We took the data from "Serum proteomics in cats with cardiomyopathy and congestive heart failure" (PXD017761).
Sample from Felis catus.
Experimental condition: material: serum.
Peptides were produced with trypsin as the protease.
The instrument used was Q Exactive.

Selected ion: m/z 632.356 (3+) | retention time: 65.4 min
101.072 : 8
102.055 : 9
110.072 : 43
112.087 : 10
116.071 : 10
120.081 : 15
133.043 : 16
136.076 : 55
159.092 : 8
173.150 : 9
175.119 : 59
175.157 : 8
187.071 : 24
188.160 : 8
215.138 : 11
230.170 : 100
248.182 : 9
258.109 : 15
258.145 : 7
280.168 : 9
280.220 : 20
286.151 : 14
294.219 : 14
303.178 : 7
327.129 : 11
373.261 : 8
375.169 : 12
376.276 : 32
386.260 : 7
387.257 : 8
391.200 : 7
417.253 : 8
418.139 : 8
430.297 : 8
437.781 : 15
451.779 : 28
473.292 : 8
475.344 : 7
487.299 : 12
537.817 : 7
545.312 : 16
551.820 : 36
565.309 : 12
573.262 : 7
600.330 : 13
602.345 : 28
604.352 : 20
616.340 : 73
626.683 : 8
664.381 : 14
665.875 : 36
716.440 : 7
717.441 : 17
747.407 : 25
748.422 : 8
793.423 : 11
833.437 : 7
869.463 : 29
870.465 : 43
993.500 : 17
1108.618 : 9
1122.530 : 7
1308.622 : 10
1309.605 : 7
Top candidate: (+229.16)-K(+229.16)WEAEEVYVQR (confident, 99%)
Modifications: a TMT 6/10/11-plex tag on the N-terminus and a TMT 6/10/11-plex tag on K1
Explained intensity: 51%
Protein: Ig-like domain-containing protein (AZGP1, A0ABI7WDX1)
Measured neutral mass: 1894.046 Da
Ion assignments:
  101.072 immonium Q
  102.055 immonium E
  112.087 immonium R-NH3
  136.076 immonium Y
  159.092 immonium W
  175.119 y1
  230.170 whole tag
  286.151 y2-NH3
  294.219 b1 2+
  303.178 y2
  387.257 b2 2+
  391.200 int. YVQ
  451.779 b3 2+
  487.299 b4 2+
  551.820 b5 2+
  565.309 y4
  616.340 b6 2+
  626.683 parent-NH3 3+
  664.381 y5
  665.875 b7 2+
  747.407 b8 2+
  793.423 y6
  993.500 y8
  1308.622 y10